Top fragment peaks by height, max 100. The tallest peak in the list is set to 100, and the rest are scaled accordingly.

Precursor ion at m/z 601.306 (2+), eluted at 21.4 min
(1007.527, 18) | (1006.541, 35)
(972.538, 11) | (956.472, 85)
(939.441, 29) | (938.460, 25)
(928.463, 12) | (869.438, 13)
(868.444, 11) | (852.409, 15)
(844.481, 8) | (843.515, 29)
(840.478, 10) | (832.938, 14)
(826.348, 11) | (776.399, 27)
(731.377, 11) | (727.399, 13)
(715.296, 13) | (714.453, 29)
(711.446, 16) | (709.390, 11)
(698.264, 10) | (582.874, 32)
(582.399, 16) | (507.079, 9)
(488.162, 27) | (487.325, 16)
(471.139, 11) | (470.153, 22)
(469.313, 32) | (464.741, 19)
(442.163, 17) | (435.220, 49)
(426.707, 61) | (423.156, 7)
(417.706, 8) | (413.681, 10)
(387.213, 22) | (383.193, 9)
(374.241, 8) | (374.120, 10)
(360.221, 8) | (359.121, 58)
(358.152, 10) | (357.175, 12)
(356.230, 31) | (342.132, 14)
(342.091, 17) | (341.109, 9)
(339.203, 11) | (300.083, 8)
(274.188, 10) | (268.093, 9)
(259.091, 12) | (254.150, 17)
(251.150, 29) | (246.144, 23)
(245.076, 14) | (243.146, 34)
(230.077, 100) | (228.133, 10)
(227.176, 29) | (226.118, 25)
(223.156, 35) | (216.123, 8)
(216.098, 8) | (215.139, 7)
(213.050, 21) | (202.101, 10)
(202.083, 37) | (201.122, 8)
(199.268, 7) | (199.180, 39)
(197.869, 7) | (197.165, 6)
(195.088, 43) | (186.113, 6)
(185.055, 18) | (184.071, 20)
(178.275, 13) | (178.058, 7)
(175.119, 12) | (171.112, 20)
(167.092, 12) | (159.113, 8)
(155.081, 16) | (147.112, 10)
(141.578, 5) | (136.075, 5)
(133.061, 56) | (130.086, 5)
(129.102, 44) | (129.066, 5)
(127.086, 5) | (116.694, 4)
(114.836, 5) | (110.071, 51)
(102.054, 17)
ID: NDEELNKLLGG [99%]
Monoisotopic mass: 1200.5986 Da
Intensity explained: 38%
Bond coverage: 6 of 10
Observed mass: 1200.597 Da
Cleavage: one end was not made by the enzyme
Order not shown by the fragments: N1-D2, L5-N6, K7-L8
Identified fragments:
| m/z | ion |
|---|---|
| 102.05 | immonium E |
| 133.06 | y2+ |
| 202.08 | a2+ |
| 213.05 | b2-NH3+ |
| 228.13 | y3-H2O+ |
| 230.08 | b2+ |
| 246.14 | y3+ |
| 341.11 | b3-H2O+ |
| 342.09 | b3-NH3+ |
| 356.23 | internal-LNK |
| 357.18 | internal-ELN |
| 359.12 | b3+ |
| 374.12 | internal-DEE |
| 413.68 | b7-NH3++ |
| 469.31 | internal-LNKL |
| 470.15 | b4-H2O+ |
| 471.14 | b4-NH3+ |
| 487.33 | y5+ |
| 488.16 | b4+ |
| 698.26 | b6-NH3+ |
| 714.45 | y7+ |
| 715.30 | b6+ |
| 938.46 | b8-H2O+ |
| 939.44 | b8-NH3+ |
| 956.47 | b8+ |
| 972.54 | y9+ |

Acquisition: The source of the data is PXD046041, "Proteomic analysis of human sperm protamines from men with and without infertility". Organism: Homo sapiens. Recorded for this sample: material: sperm; extract: acid-extracted protamines, gel bands of protamine 1 and 2. The proteins underwent trypsin digestion. The mass spectrometer was Orbitrap Fusion Lumos.